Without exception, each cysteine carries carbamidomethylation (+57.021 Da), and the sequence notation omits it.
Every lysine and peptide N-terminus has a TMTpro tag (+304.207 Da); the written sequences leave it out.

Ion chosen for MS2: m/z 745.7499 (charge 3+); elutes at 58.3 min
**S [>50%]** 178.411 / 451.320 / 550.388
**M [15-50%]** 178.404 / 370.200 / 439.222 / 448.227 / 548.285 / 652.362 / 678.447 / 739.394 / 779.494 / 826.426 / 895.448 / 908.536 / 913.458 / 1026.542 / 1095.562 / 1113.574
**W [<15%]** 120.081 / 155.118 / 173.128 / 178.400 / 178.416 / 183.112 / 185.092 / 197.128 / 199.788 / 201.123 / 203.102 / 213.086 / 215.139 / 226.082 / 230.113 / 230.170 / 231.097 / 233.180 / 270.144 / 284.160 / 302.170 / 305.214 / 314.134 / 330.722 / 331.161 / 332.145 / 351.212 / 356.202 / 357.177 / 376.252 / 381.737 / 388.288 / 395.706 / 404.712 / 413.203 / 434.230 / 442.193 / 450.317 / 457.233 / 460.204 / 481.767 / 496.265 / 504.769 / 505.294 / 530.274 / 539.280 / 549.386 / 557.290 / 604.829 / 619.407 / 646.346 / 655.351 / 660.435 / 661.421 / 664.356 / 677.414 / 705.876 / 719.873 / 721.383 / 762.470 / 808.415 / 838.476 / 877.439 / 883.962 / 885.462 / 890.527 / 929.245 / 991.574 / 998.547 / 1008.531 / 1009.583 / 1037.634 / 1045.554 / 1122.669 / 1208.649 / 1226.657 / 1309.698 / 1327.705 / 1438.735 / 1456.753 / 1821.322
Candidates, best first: {"AEFSSSLSLTETQVK": 0.99}
PTMs: only the fixed ones
Theoretical neutral mass: 2234.2291 Da
Matched intensity: 63%
Bonds covered: 14 of 14
Species: Homo sapiens
Observed mass: 2234.228 Da
Order not shown by the fragments: none
Peak identities:
120.08  Imm-F
173.13  int(SL-CO)
183.11  int(SL-H2O)
197.13  int(LT-H2O)
201.12  int(SL)
203.10  int(TE-CO)
213.09  int(TE-H2O)
215.14  int(LT)
230.11  int(TQ)
231.10  int(TE)
284.16  int(SLT-H2O)
302.17  int(SLT)
305.21  whole tag
314.13  int(TET-H2O)
332.15  int(TET)
376.25  b1
381.74  y4-NH3²⁺
451.32  y1
460.20  int(TETQ)
505.29  b2
550.39  y2
652.36  b3
660.44  y3-H2O
661.42  y3-NH3
678.45  y3
721.38  b4-H2O
739.39  b4
762.47  y4-NH3
779.49  y4
808.42  b5-H2O
826.43  b5
885.46  a6
890.53  y5-H2O
895.45  b6-H2O
908.54  y5
913.46  b6
991.57  y6-H2O
998.55  a7
1008.53  b7-H2O
1009.58  y6
1026.54  b7
1095.56  b8-H2O
1113.57  b8
1122.67  y7
1208.65  b9-H2O
1226.66  b9
1309.70  b10-H2O
1327.71  b10
1438.74  b11-H2O
1456.75  b11

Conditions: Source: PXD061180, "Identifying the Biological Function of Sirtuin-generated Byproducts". Material from Homo sapiens was analysed. Sample details: strain: HCT116; material: cell lysate; extract: soluble fraction after 48-58 °C heat gradient; multiplexed treatments: water control, O-acetyl-ADP-ribose, ADP-ribose, nicotinamide, NAD, AMP (1 mM each). Cleaved with trypsin. Instrument: Orbitrap Fusion Lumos (fragmentation by HCD).